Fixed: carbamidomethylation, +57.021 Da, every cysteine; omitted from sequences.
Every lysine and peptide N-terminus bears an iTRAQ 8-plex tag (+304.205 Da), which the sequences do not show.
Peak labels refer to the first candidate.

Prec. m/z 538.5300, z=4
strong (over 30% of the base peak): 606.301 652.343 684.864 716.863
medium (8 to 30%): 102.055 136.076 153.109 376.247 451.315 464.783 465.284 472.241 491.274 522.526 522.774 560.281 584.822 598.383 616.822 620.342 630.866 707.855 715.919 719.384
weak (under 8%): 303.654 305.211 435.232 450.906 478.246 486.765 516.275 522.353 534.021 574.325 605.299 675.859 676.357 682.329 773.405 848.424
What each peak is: E immonium (102.055), cleaved tag (305.211), b1 (376.247), y3 (435.232), y11^3+ (478.246), y7^2+ (486.765), b2 (491.274), parent-64^4+ (522.526), parent-64^4+ iso1 (522.774), parent-18^4+ (534.021), y8^2+ (560.281), y9-64^2+ (584.822), b3 (606.301), y9^2+ (616.822), y10-64^2+ (620.342), y10^2+ (652.343), y11-64^2+ (684.864), y11-18^2+ (707.855), y11^2+ (716.863), b4 (719.384), y12^2+ (773.405), b5 (848.424)
Interpretation: ADDIEALM[+15.9949]HRFPLM[+15.9949]R (0.99)
PTMs: oxidation on M8 and oxidation on M14
Chemical formula: C86[13C]7H151N26[15N]O27S2
Calculated monoisotopic mass: 2150.0919 Da
Precursor error: -0.5 ppm
Matched intensity: 74%
Source protein: 1,3-beta-glucan synthase (BGS1, B7FQP6)
Taxon: Phaeodactylum tricornutum

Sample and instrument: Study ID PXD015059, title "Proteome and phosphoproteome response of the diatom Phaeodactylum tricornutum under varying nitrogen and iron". Sample source (organism): Phaeodactylum tricornutum. Conditions of this sample: material: cells. The peptides result from digestion with trypsin. Data were collected on LTQ Orbitrap Velos.